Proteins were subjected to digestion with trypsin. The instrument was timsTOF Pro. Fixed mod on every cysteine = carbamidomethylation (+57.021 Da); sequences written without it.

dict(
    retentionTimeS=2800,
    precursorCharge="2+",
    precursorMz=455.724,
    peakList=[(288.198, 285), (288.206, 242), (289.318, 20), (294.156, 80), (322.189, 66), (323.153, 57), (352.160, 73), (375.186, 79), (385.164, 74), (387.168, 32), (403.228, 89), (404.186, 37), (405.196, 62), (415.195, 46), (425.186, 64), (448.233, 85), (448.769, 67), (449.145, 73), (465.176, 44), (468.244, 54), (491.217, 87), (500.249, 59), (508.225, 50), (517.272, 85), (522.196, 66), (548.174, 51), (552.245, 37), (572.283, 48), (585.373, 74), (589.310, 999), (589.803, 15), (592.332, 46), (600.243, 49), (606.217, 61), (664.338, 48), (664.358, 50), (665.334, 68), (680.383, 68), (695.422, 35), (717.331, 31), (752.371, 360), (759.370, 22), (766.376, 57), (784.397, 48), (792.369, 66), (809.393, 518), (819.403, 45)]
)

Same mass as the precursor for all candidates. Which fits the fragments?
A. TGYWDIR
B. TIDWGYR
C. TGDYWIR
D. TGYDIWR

Answer: A
Counting the matched b and y ions gives 7 for A, 2 for B, 4 for C and 4 for D.

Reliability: high, 99%
Peak labels: 288.206: y2+, 403.228: y3+, 405.196: y6++, 415.195: int WDI, 465.176: int YWD, 508.225: b4+, 522.196: int GYWD, 572.283: y4-NH3+, 589.310: y4+, 752.371: y5+, 792.369: y6-NH3+, 809.393: y6+